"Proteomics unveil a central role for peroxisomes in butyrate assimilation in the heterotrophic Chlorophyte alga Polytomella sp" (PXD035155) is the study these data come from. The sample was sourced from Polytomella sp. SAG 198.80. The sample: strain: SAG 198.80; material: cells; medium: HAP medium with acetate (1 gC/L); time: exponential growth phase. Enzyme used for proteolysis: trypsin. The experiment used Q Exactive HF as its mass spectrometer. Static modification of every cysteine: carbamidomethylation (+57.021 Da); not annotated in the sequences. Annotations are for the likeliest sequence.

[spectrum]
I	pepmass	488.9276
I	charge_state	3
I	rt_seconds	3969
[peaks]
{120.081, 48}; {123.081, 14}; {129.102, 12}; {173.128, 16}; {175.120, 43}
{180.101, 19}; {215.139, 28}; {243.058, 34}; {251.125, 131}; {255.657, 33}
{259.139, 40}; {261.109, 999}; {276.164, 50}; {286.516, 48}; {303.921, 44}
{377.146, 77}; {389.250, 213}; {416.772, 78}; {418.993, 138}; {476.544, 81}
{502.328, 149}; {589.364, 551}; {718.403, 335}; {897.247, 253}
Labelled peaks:
- 175.120: y1
- 276.164: y2
- 389.250: y3
- 502.328: y4
- 589.364: y5
- 718.403: y6
- 377.146: b3
- 259.139: y2-NH3
- 215.139: internal-LT
- 120.081: F immonium
Rank 1: NDFVSALESLLTR, probability 0.99
Elemental formula: C64H105N17O22; Mass error: -0.7 ppm; Cleavages seen: 7 of 12; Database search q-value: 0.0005; Protein match: CobW C-terminal domain-containing protein (PPAR00522_LOCUS8493, A0A7S0YEL4); Residues: 92-104; Neutral mass: 1463.761 Da